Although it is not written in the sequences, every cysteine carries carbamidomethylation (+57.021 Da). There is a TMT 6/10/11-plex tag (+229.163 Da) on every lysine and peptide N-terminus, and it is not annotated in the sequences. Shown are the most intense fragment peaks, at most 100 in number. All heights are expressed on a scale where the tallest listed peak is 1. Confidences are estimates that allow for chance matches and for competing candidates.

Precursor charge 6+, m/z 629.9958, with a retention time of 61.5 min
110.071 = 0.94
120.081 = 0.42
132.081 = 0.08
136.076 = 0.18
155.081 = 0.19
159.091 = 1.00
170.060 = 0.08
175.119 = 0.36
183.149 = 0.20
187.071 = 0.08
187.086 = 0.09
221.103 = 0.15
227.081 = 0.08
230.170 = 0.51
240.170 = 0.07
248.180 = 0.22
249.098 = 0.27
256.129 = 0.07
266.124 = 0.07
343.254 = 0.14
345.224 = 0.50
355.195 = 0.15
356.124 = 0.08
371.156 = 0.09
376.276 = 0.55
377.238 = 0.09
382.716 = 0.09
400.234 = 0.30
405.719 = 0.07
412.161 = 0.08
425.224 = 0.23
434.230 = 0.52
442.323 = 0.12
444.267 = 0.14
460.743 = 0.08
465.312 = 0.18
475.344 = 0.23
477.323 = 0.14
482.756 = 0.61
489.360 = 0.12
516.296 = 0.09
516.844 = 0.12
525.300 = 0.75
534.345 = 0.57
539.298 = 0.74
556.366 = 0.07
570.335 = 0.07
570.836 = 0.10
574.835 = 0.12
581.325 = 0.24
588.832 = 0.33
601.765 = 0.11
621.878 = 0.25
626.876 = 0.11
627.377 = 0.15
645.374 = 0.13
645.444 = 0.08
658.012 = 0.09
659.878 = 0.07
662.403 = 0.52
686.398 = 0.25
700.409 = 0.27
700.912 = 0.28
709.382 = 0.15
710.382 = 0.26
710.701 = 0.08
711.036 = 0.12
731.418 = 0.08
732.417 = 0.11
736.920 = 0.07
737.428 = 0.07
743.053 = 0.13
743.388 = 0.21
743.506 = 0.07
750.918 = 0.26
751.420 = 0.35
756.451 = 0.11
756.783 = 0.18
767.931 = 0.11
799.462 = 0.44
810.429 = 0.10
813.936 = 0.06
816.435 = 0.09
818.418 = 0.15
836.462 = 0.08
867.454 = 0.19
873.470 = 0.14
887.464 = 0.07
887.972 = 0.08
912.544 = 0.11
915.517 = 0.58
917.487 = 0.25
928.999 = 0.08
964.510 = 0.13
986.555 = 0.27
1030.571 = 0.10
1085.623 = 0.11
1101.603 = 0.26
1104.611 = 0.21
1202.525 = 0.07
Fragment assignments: 110.07 (immonium H), 120.08 (immonium F), 136.08 (immonium Y), 155.08 (GP internal), 159.09 (immonium W), 187.07 (GE internal), 230.17 (tag ion), 256.13 (TGP internal), 266.12 (HQ internal), 355.20 (b4++), 371.16 (PGTN[+0.9840] internal), 376.28 (y1), 400.23 (y5++), 405.72 (b5++), 425.22 (b6-H2O++), 434.23 (b6++), 444.27 (b2), 477.32 (y2), 482.76 (b7++), 534.35 (y3), 539.30 (b8++), 581.33 (b3), 588.83 (b9++), 645.37 (y4-NH3), 658.01 (y15+++), 662.40 (y4), 709.38 (b4), 710.38 (b11++), 710.70 (y17+++), 711.04 (y17+++ isotope), 732.42 (y10++), 743.05 (y18+++), 743.39 (y18+++ isotope), 767.93 (y11++), 799.46 (y5), 810.43 (b5), 836.46 (y12++), 867.45 (b6), 912.54 (y6), 929.00 (y14++), 964.51 (b7)
Best match: VDHQTGPIVWGEPGTN[+0.9840]GQHAFYQLIHQGTK (confidence 90%)
PTMs: deamidation on N16; Precursor mass error: -0.2 ppm; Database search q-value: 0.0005; Protein match: Glucose-6-phosphate isomerase (Gpi, P06745); Residues: 371-400; Precursor neutral mass: 3773.931 Da; Order taken from the database: V1-D2, W10-G11, G14-T15, G17-Q18, F21-L24

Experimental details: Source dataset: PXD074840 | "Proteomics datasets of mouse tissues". Derived from Mus musculus. Recorded for this sample: strain: C57BL/6N; sex: male and female mixed in TMT set. Peptides were generated by digestion with trypsin. Acquired on Orbitrap Exploris 240 with HCD.